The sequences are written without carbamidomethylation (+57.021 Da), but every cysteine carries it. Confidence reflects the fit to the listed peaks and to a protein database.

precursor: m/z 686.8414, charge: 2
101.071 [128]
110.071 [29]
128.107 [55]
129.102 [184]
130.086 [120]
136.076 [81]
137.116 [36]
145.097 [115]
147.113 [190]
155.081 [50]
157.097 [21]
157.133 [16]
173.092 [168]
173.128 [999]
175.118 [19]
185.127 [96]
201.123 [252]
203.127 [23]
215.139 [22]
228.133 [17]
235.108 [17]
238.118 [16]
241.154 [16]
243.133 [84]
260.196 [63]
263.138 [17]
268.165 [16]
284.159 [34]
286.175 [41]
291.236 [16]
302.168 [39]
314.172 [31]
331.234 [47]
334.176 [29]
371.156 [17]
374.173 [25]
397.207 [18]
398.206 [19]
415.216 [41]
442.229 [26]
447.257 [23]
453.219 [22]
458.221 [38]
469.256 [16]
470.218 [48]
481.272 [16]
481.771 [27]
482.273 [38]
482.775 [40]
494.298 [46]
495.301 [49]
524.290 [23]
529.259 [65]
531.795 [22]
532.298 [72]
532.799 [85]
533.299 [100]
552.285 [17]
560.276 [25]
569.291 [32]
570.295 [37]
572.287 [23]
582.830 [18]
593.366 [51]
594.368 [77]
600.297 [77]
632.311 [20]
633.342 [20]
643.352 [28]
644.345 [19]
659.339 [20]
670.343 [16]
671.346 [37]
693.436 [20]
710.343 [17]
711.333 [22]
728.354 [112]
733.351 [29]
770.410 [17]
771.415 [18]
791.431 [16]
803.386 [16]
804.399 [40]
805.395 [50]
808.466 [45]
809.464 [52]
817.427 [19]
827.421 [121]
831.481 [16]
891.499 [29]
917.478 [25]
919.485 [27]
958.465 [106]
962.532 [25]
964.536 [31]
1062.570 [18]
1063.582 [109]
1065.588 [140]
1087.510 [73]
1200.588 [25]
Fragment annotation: {"185.127": "y1", "458.221": "y4", "529.259": "y5", "600.297": "y6", "728.354": "y7", "827.421": "y8", "958.465": "y9", "1087.510": "y10", "1200.588": "y11", "173.092": "b2", "286.175": "b3", "415.216": "b4", "710.343": "y7-H2O", "711.333": "y7-NH3", "155.081": "b2-H2O", "268.165": "b3-H2O", "397.207": "b4-H2O", "145.097": "a2", "314.172": "int ALE", "374.173": "int LEM", "101.071": "immonium Q"}
Peptide matches: {"TALEMVQAAGTDR[Label:13C(6)15N(4)]": "99%"}
Modified residues: a heavy SILAC label on R13
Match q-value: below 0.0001
Source protein: DNA-directed RNA polymerases I and III subunit RPAC2 (POLR1D, P0DPB6)
Residues: 25-37

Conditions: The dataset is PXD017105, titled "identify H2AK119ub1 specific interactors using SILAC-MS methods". Species sampled: Homo sapiens. Sample details: strain: HEK293T; material: nuclear extract pull-down; extract: mononucleosome pull-down, in-gel digest; bait: H2AK119ub1 mononucleosome and unmodified H2A mononucleosome mixed. The protease here was trypsin. MS2 spectra: HCD, acquired on Q Exactive.